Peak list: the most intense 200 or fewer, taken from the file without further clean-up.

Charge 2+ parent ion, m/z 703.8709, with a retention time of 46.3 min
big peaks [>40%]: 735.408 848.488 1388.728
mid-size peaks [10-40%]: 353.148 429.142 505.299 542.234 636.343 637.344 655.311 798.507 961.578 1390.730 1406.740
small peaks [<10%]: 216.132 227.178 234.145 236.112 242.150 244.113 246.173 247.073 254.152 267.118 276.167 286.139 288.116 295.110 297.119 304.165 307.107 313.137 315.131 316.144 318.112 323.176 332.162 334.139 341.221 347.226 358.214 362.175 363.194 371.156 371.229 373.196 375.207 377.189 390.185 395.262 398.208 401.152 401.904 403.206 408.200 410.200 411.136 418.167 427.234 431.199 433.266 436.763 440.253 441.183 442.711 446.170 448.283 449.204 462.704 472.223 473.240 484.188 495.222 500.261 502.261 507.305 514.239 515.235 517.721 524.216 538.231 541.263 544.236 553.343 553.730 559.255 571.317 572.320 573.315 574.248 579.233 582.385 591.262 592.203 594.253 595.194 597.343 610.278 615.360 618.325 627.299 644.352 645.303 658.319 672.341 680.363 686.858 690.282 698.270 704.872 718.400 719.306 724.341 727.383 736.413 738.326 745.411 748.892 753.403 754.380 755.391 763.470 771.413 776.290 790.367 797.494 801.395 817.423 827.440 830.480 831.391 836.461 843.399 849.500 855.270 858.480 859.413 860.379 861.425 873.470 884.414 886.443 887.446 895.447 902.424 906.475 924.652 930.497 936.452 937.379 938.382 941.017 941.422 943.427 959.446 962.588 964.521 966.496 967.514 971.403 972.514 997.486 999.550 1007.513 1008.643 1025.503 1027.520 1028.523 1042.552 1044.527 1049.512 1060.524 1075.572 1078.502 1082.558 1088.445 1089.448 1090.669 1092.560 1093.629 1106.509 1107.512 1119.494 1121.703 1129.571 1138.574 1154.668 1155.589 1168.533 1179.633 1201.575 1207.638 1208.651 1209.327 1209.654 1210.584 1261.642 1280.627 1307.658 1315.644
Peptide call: QADMLLVMGTISK - 99%
Modified residues: none | Elemental formula: C60H107N15O19S2 | Calculated monoisotopic mass: 1405.7309 Da | Precursor error: -2.6 ppm | Precursor neutral mass: 1405.727 Da
Fragment ions:
mz,ion
216.132,y2-18
227.178,internal LL
234.145,y2
247.073,internal DM
297.119,b3-18
315.131,b3
318.112,internal ADM
347.226,y3
358.214,internal MLL
429.142,b4-17
431.199,internal ADML
446.170,b4
448.283,y4
473.240,internal DMLL
505.299,y5
542.234,b5-17
559.255,b5
618.325,y6-18
636.343,y6
637.344,y6 13C
655.311,b6-17
672.341,b6
735.408,y7
736.413,y7 13C
753.403,b7-18
754.380,b7-17
771.413,b7
830.480,y8-18
848.488,y8
961.578,y9
962.588,y9 13C
1060.524,b10
1155.589,b11-18
1207.638,y11
1208.651,y11 13C
1209.654,y11 13C2
1261.642,y12-17
1406.740,p

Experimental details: The biological source of the sample is Flavobacterium johnsoniae. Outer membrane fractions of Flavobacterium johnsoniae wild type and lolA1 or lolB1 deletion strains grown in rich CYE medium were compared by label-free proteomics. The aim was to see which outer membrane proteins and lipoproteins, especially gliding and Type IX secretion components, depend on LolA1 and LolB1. The proteins underwent trypsin digestion. MS instrument: timsTOF Pro.